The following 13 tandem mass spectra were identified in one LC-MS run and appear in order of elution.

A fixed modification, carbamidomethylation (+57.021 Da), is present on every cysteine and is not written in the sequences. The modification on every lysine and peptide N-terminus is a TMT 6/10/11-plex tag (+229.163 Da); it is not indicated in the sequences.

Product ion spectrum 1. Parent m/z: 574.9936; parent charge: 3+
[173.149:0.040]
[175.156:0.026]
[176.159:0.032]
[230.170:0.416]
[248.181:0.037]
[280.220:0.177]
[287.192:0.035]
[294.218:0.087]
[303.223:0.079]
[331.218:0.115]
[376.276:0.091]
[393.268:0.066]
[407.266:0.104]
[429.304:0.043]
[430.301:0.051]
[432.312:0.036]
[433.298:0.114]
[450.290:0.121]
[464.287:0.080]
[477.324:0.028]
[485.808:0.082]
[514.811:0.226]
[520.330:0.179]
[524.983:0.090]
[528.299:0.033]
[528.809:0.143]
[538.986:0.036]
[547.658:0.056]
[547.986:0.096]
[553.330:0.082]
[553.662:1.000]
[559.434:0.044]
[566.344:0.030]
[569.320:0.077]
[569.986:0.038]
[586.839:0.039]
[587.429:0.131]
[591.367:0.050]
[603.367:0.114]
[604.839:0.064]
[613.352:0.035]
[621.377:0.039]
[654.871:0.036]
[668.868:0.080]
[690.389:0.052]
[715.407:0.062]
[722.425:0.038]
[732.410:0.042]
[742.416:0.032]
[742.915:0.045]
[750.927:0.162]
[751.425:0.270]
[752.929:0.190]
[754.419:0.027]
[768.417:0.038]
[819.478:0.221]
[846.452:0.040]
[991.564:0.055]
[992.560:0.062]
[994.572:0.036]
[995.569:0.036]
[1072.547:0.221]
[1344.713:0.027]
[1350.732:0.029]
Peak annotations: [(230.170, "intact tag"), (294.218, "b1++"), (376.276, "y1"), (407.266, "b3++"), (433.298, "y2"), (464.287, "b4++"), (520.330, "y3"), (528.809, "b5++"), (553.662, "parent-CH4SO+++"), (559.434, "a1"), (569.320, "parent-NH3+++"), (587.429, "b1"), (603.367, "y4-CH4SO"), (732.410, "y5-CH4SO"), (846.452, "y6-CH4SO"), (1072.547, "y8-CH4SO")]
Match: KPENEM(+15.99)SGK
Assignment confidence: 99%
Error: -0.0 ppm | Matched intensity: 46%

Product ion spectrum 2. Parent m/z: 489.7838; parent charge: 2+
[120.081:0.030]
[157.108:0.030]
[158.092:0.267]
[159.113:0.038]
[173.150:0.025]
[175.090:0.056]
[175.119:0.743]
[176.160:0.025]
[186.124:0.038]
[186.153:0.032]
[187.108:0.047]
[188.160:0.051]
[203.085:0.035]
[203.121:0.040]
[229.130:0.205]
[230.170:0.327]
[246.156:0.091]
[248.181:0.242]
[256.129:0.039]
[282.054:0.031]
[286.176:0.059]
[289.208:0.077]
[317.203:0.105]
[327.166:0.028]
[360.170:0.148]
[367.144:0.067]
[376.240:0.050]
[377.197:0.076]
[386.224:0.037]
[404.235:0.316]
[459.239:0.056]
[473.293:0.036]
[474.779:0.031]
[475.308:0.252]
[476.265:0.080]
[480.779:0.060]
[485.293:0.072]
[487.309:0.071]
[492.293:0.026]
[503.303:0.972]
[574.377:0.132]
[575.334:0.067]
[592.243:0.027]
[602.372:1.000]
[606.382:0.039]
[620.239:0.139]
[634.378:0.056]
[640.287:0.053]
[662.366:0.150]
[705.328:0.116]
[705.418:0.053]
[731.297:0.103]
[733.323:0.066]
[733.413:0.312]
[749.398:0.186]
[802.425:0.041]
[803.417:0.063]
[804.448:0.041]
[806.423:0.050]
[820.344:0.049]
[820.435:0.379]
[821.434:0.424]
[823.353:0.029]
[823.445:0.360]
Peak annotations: [(157.108, "y1-H2O"), (158.092, "y1-NH3"), (159.113, "int(SV-CO)"), (175.090, "int(MA-CO)"), (175.119, "y1"), (187.108, "int(SV)"), (203.085, "int(MA)"), (229.130, "y2-NH3"), (230.170, "intact tag"), (246.156, "y2"), (286.176, "int(SVV)"), (289.208, "a1"), (317.203, "b1"), (360.170, "y3-NH3"), (376.240, "a2"), (377.197, "y3"), (386.224, "b2-H2O"), (404.235, "b2"), (459.239, "y4-NH3"), (475.308, "a3"), (476.265, "y4"), (480.779, "parent-H2O++"), (485.293, "b3-H2O"), (503.303, "b3"), (574.377, "a4"), (575.334, "y5"), (602.372, "b4"), (662.366, "y6"), (705.418, "a5"), (733.413, "b5"), (804.448, "b6")]
Match: SSVVMAR
Assignment confidence: 99%
Error: -0.0 ppm | Matched intensity: 67%

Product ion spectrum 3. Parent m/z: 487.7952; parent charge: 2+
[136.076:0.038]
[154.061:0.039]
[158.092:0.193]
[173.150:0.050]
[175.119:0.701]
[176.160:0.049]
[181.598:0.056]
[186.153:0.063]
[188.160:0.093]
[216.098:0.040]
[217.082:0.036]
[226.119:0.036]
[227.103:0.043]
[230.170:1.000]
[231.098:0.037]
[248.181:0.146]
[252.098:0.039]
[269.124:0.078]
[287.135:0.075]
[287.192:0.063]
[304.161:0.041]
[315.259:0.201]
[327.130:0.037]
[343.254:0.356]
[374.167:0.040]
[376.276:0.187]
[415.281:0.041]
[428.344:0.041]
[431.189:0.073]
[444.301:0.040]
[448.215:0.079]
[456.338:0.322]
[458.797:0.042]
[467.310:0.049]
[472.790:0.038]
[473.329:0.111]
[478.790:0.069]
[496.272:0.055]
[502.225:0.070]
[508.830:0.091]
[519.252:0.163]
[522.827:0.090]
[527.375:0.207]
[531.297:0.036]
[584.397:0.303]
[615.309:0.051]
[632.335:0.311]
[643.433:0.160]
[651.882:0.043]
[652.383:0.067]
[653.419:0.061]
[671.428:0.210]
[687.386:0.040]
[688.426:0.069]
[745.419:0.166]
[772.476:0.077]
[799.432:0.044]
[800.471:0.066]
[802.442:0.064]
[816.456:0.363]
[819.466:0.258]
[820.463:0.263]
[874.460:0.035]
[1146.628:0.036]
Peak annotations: [(158.092, "y1-NH3"), (175.119, "y1"), (216.098, "y4-NH3++"), (217.082, "int(SE)"), (230.170, "intact tag"), (287.135, "y2-NH3"), (304.161, "y2"), (315.259, "a1"), (343.254, "b1"), (374.167, "y3-NH3"), (428.344, "a2"), (431.189, "y4-NH3"), (448.215, "y4"), (456.338, "b2"), (478.790, "parent-H2O++"), (502.225, "y5-NH3"), (519.252, "y5"), (527.375, "b3"), (584.397, "b4"), (615.309, "y6-NH3"), (632.335, "y6"), (643.433, "a5"), (653.419, "b5-H2O"), (671.428, "b5"), (772.476, "a6"), (800.471, "b6")]
Match: LLAGSER
Assignment confidence: 99%
Error: -0.1 ppm | Matched intensity: 62%

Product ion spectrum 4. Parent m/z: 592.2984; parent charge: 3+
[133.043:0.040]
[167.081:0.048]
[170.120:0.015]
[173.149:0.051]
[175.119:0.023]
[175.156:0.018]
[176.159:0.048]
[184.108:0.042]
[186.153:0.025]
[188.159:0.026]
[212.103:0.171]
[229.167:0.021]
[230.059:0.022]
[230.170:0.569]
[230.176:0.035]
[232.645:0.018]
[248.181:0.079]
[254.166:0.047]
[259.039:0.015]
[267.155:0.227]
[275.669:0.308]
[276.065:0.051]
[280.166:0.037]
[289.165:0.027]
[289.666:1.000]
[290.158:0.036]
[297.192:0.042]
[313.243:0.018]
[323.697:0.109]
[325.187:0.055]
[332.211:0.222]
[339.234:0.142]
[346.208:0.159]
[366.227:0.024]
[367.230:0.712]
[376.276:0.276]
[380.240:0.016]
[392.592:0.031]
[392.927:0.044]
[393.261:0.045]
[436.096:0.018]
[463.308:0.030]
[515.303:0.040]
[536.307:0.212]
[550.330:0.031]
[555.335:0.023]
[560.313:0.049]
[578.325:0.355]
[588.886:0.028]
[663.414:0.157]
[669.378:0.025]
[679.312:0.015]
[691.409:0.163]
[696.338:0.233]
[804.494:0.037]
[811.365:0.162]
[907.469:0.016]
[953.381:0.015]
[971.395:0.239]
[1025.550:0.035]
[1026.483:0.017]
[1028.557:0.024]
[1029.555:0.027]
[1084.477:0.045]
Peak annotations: [(133.043, "Imm-C(cam)"), (184.108, "int(PN-CO)"), (212.103, "int(PN)"), (230.170, "intact tag"), (232.645, "b2++"), (276.065, "int(CD)"), (289.666, "b3++"), (325.187, "int(PNI)"), (339.234, "a1"), (346.208, "b4++"), (367.230, "b1"), (376.276, "y1"), (436.096, "int(CDC)"), (536.307, "y2"), (550.330, "a3"), (560.313, "b3-H2O"), (578.325, "b3"), (663.414, "a4"), (679.312, "y3-NH3"), (691.409, "b4"), (696.338, "y3"), (804.494, "b5"), (811.365, "y4"), (953.381, "y5-H2O"), (971.395, "y5"), (1084.477, "y6")]
Match: HPNIICDCCK
Assignment confidence: 99%
Error: +0.2 ppm | Matched intensity: 72%

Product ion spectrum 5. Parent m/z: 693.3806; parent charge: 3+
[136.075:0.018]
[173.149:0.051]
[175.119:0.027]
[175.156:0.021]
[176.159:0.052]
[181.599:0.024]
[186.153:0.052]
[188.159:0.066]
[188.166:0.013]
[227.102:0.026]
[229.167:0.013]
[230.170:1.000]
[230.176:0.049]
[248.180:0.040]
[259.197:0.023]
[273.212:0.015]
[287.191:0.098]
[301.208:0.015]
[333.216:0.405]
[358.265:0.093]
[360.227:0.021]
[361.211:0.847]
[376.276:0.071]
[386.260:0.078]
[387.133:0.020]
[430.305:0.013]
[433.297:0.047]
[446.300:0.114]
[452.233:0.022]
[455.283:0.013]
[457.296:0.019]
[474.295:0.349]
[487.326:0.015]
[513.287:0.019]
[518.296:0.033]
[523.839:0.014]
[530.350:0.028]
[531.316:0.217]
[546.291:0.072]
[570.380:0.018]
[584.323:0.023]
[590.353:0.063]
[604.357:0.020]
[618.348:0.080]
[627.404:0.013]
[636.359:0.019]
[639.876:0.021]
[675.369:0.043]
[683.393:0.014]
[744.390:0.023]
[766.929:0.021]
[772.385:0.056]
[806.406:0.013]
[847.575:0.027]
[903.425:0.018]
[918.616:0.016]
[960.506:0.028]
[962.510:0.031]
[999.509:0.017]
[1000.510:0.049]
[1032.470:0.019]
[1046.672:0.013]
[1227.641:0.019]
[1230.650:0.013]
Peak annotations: [(230.170, "intact tag"), (259.197, "a1"), (287.191, "b1"), (358.265, "a2"), (376.276, "y1"), (386.260, "b2"), (518.296, "a3"), (523.839, "y6++"), (546.291, "b3"), (744.390, "a5"), (766.929, "y10++"), (772.385, "b5"), (847.575, "y4"), (903.425, "b6"), (918.616, "y5"), (1032.470, "b7"), (1046.672, "y6")]
Match: GVCPEMEQAGGKK
Assignment confidence: 90%
Error: -3.3 ppm | Matched intensity: 35%

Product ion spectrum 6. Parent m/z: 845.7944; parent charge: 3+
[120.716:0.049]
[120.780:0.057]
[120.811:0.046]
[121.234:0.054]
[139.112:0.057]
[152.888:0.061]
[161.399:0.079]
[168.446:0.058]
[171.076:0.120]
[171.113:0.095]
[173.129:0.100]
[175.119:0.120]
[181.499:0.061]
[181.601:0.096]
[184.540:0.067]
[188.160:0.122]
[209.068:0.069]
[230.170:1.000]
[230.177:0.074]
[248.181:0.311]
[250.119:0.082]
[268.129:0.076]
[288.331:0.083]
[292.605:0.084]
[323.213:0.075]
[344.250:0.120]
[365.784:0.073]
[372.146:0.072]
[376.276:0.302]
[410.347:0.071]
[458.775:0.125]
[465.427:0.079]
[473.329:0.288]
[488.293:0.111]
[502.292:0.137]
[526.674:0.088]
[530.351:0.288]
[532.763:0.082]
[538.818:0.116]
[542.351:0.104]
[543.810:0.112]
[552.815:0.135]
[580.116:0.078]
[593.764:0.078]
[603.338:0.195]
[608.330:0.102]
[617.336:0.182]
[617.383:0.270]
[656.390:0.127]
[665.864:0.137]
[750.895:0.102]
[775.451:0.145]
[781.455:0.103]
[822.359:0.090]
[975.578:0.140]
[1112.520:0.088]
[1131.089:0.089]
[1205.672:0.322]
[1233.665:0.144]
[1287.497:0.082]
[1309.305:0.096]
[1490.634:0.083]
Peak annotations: [(230.170, "intact tag"), (376.276, "y1"), (458.775, "b7++"), (473.329, "y2"), (502.292, "b8++"), (530.351, "y3"), (543.810, "b9-H2O++"), (552.815, "b9++"), (603.338, "y10++"), (608.330, "b10-H2O++"), (617.336, "b10++"), (617.383, "y4"), (656.390, "b4-NH3"), (665.864, "b11++"), (750.895, "b13-H2O++"), (775.451, "y6"), (1205.672, "a10"), (1233.665, "b10")]
Match: RLSSVSGSTEPTSLEGTSGPK
Assignment confidence: 99%
Error: +0.8 ppm | Matched intensity: 51%

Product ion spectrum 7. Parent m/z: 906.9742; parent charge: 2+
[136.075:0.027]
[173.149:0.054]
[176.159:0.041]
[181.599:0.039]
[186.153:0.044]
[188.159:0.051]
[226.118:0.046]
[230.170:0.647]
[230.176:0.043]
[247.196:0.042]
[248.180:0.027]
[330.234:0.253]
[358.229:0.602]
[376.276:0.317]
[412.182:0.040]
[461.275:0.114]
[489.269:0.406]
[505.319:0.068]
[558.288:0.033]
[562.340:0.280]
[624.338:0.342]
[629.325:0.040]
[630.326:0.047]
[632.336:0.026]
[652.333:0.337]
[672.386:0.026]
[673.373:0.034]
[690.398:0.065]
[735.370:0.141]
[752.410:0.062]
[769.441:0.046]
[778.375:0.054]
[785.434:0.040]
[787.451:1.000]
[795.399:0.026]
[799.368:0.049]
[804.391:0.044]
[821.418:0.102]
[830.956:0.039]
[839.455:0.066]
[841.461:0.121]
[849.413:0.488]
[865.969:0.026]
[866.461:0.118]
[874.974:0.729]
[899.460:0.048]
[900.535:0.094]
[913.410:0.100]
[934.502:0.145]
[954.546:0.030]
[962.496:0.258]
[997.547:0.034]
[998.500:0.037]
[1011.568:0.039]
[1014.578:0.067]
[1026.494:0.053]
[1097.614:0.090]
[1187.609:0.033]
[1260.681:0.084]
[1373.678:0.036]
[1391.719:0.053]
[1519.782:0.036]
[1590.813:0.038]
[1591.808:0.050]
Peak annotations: [(136.075, "Imm-Y"), (226.118, "int(PQ)"), (230.170, "intact tag"), (330.234, "a1"), (358.229, "b1"), (376.276, "y1"), (412.182, "int(PQGE)"), (461.275, "a2"), (489.269, "b2"), (505.319, "y2"), (562.340, "y3"), (624.338, "a3"), (652.333, "b3"), (672.386, "y4-H2O"), (673.373, "y4-NH3"), (690.398, "y4"), (735.370, "b4-CH4SO"), (769.441, "y5-H2O"), (787.451, "y5"), (799.368, "b4"), (849.413, "b5-CH4SO"), (874.974, "parent-CH4SO++"), (900.535, "y6"), (913.410, "b5"), (962.496, "b6-CH4SO"), (997.547, "y7-NH3"), (998.500, "a6"), (1014.578, "y7"), (1026.494, "b6"), (1097.614, "y8-CH4SO"), (1187.609, "b8-CH4SO"), (1260.681, "y9-CH4SO"), (1373.678, "b10-CH4SO"), (1391.719, "y10-CH4SO")]
Match: QMYM(+15.99)NLPQGEK
Assignment confidence: 99%
Error: +1.3 ppm | Matched intensity: 82%

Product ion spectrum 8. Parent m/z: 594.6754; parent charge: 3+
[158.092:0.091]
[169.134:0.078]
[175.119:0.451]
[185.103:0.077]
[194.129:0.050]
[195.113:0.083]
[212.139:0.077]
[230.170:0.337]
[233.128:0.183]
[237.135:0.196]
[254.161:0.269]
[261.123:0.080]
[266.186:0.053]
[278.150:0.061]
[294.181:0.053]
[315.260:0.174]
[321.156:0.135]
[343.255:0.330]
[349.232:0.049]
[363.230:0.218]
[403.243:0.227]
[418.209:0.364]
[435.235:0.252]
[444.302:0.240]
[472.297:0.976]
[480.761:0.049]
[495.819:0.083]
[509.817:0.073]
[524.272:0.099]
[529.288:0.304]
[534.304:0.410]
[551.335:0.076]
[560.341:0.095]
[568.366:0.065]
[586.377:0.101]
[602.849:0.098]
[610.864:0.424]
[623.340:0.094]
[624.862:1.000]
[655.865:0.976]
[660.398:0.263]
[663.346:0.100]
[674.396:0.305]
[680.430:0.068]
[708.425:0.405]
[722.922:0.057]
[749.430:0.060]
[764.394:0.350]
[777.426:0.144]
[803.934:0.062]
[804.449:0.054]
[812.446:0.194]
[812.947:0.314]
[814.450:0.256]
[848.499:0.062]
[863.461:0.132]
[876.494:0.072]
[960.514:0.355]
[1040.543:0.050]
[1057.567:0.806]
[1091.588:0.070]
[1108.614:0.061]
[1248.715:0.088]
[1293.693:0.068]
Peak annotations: [(158.092, "y1-NH3"), (175.119, "y1"), (195.113, "int(PP)"), (230.170, "intact tag"), (233.128, "int(PY-CO)"), (254.161, "int(PR)"), (261.123, "int(PY)"), (294.181, "int(PPV)"), (315.260, "a1"), (321.156, "y2-NH3"), (343.255, "b1"), (363.230, "b4++"), (403.243, "b5-NH3++"), (418.209, "y3-NH3"), (435.235, "y3"), (444.302, "a2"), (472.297, "b2"), (480.761, "y8++"), (509.817, "b7++"), (524.272, "int(PPVTE)"), (529.288, "y9++"), (534.304, "y4"), (551.335, "b3-H2O"), (560.341, "b8++"), (623.340, "int(PPVTEV)"), (624.862, "b9++"), (655.865, "y11++"), (663.346, "y5"), (674.396, "b10++"), (708.425, "b4-NH3"), (722.922, "b11++"), (764.394, "y6"), (804.449, "b12++"), (863.461, "y7"), (960.514, "y8"), (1040.543, "y9-NH3"), (1057.567, "y9"), (1248.715, "b9"), (1293.693, "y11-NH3")]
Match: LEPRPPVTEVPYR
Assignment confidence: 99%
Error: +0.3 ppm | Matched intensity: 77%

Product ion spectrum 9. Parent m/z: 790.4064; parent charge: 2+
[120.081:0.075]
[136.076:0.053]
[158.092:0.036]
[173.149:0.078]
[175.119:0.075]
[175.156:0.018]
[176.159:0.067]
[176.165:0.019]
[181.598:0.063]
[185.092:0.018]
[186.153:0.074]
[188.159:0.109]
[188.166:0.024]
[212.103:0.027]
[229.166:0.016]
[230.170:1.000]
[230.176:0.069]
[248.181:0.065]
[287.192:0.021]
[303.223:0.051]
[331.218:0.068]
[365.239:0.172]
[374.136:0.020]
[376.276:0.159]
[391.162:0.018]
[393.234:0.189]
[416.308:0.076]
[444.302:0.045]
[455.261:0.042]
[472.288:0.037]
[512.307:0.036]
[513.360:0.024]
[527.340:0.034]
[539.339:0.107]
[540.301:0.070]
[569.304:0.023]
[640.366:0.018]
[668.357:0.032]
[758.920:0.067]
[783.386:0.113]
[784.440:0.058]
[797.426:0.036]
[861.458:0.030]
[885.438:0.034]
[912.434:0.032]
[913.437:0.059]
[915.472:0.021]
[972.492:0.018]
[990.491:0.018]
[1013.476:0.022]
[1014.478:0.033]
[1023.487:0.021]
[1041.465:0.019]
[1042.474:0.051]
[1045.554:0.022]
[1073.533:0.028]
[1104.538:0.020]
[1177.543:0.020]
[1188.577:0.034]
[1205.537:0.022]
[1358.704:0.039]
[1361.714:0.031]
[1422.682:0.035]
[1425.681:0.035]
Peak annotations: [(120.081, "Imm-F"), (136.076, "Imm-Y"), (230.170, "intact tag"), (365.239, "a1"), (376.276, "y1"), (391.162, "int(FQD)"), (393.234, "b1"), (512.307, "a2"), (539.339, "y2"), (540.301, "b2"), (640.366, "a3"), (668.357, "b3"), (783.386, "b4"), (797.426, "y4"), (912.434, "b5"), (1013.476, "a6"), (1023.487, "y6-NH3"), (1041.465, "b6")]
Match: YFQDEEYK
Assignment confidence: 99%
Error: +0.7 ppm | Matched intensity: 54%

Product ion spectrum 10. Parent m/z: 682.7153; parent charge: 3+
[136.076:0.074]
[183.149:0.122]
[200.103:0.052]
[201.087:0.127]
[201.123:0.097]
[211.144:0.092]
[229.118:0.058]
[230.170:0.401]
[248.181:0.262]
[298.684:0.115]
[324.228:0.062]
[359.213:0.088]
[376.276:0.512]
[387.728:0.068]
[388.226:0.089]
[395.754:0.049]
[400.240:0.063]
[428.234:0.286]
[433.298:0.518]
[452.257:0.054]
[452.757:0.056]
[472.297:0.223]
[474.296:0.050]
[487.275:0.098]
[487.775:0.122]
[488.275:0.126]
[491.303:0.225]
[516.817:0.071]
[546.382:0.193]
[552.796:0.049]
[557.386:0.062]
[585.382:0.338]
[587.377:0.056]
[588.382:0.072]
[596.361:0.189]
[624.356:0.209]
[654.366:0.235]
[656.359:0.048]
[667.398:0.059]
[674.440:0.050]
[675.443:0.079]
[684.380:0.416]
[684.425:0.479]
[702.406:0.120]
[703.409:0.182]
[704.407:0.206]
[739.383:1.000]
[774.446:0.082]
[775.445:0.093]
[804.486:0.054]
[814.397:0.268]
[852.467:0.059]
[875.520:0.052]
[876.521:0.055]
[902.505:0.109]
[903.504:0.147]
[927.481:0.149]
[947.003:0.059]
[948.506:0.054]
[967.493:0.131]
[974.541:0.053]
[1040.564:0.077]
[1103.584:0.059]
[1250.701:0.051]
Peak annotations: [(230.170, "intact tag"), (376.276, "y1"), (433.298, "y2"), (474.296, "b2"), (546.382, "y3"), (587.377, "b3"), (674.440, "y4"), (702.406, "b4")]
Match: MLIDAQAEAAEQLGK
Assignment confidence: 99%
Error: +0.4 ppm | Matched intensity: 19%

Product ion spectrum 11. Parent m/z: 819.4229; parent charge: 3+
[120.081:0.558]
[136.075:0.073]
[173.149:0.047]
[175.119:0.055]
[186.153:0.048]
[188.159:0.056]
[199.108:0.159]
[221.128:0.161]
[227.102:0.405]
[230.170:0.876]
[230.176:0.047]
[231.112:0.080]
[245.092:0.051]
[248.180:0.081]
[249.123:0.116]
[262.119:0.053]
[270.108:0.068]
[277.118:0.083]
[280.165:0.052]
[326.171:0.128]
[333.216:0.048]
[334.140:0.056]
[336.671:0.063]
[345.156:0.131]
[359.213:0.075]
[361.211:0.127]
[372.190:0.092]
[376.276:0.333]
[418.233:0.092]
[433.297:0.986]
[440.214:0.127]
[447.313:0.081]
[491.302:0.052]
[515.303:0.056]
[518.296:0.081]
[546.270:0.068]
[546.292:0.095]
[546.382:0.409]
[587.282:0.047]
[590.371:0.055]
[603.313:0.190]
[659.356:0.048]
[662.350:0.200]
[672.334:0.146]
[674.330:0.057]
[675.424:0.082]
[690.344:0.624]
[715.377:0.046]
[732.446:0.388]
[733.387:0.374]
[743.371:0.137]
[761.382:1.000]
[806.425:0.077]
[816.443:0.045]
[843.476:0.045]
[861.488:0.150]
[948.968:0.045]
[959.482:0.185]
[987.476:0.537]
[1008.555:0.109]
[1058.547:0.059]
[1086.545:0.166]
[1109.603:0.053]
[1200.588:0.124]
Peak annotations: [(120.081, "Imm-F"), (199.108, "int(PE-CO)"), (221.128, "int(FT-CO)"), (227.102, "int(PE)"), (230.170, "intact tag"), (231.112, "int(FT-H2O)"), (249.123, "int(FT)"), (262.119, "int(NF)"), (277.118, "int(FE)"), (326.171, "int(PEV)"), (333.216, "a1"), (334.140, "int(FEG)"), (361.211, "b1"), (376.276, "y1"), (418.233, "b2"), (433.297, "y2"), (440.214, "int(PEVN)"), (518.296, "a3"), (546.292, "b3"), (546.382, "y3"), (587.282, "int(PEVNF)"), (603.313, "b4"), (662.350, "a5"), (672.334, "b5-H2O"), (675.424, "y4"), (690.344, "b5"), (732.446, "y5"), (733.387, "a6"), (743.371, "b6-H2O"), (761.382, "b6"), (843.476, "y6-H2O"), (861.488, "y6"), (959.482, "a8"), (987.476, "b8"), (1008.555, "y7"), (1058.547, "a9"), (1086.545, "b9"), (1109.603, "y8"), (1200.588, "b10")]
Match: MGQGSAPEVNFTFEGEIGK
Assignment confidence: 99%
Error: +0.4 ppm | Matched intensity: 86%

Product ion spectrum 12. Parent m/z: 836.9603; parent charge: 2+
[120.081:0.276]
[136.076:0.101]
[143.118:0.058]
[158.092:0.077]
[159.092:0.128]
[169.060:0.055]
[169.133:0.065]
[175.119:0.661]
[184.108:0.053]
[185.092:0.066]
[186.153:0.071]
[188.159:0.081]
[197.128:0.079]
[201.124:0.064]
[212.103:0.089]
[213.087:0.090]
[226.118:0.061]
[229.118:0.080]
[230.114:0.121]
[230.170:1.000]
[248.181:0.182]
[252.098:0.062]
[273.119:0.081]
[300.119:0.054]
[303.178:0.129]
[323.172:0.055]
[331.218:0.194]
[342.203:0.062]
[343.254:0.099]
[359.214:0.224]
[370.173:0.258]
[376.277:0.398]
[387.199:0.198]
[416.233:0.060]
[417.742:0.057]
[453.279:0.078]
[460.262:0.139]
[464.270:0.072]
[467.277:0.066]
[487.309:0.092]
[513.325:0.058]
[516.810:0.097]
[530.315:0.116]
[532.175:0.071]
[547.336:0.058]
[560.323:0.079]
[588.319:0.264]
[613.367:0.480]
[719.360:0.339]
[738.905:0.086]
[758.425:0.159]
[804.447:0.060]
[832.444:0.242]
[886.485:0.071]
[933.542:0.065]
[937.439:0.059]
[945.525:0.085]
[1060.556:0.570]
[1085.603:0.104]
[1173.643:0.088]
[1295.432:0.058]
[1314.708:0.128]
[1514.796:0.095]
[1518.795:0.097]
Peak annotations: [(158.092, "y1-NH3"), (175.119, "y1"), (185.092, "int(PD-CO)"), (201.124, "int(LD-CO)"), (212.103, "int(TQ-H2O)"), (213.087, "int(PD)"), (229.118, "int(LD)"), (230.114, "int(TQ)"), (230.170, "intact tag"), (273.119, "y2-NH3"), (331.218, "a1"), (342.203, "int(LLD)"), (359.214, "b1"), (370.173, "y3-NH3"), (387.199, "y3"), (460.262, "b2"), (560.323, "a3"), (588.319, "b3"), (613.367, "y5"), (719.360, "b4"), (804.447, "a5"), (832.444, "b5"), (945.525, "b6"), (1060.556, "b7"), (1085.603, "y9"), (1173.643, "b8"), (1314.708, "y11")]
Match: ETQMLLDLLPDR
Assignment confidence: 99%
Error: -0.5 ppm | Matched intensity: 62%

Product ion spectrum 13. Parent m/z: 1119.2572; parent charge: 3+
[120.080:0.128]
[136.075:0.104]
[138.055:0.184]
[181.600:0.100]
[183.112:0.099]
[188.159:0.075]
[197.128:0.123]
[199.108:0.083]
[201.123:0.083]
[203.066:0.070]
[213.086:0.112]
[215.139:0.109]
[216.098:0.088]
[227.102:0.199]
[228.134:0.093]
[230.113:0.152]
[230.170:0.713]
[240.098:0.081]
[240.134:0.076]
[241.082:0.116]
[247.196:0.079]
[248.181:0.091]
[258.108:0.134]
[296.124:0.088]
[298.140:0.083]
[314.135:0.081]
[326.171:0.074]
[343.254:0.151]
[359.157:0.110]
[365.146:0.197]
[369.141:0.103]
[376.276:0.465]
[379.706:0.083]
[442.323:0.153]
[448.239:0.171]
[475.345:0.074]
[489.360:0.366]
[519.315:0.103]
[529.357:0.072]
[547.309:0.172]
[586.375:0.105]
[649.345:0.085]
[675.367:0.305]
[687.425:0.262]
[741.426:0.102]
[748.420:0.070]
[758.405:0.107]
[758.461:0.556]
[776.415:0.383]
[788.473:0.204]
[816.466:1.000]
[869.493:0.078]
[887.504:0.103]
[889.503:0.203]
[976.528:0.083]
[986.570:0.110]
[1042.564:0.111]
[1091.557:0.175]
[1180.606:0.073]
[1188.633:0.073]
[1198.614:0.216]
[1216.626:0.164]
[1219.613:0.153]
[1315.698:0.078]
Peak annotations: [(120.080, "Imm-F"), (136.075, "Imm-Y"), (183.112, "int(VT-H2O)"), (199.108, "int(EP-CO)"), (201.123, "int(VT)"), (227.102, "int(EP)"), (230.170, "intact tag"), (296.124, "int(PES-H2O)"), (314.135, "int(PES)"), (326.171, "int(VEP)"), (343.254, "b1"), (376.276, "y1"), (442.323, "b2"), (489.360, "y2"), (529.357, "b3"), (586.375, "b4"), (687.425, "b5"), (758.461, "y5"), (788.473, "a6"), (816.466, "b6"), (869.493, "y6-H2O"), (887.504, "y6"), (986.570, "y7"), (1042.564, "b8"), (1188.633, "a10"), (1198.614, "b10-H2O"), (1216.626, "b10"), (1315.698, "b11")]
Match: LVSGTEPESSVLGSVTAEFSYVEPGDLK
Assignment confidence: 99%
Error: +0.3 ppm | Matched intensity: 57%

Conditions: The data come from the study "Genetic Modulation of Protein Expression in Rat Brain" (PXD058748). The analysed material came from Rattus norvegicus. Digestion was done with trypsin. Peptides were fragmented with HCD and the spectra were recorded on Orbitrap Fusion.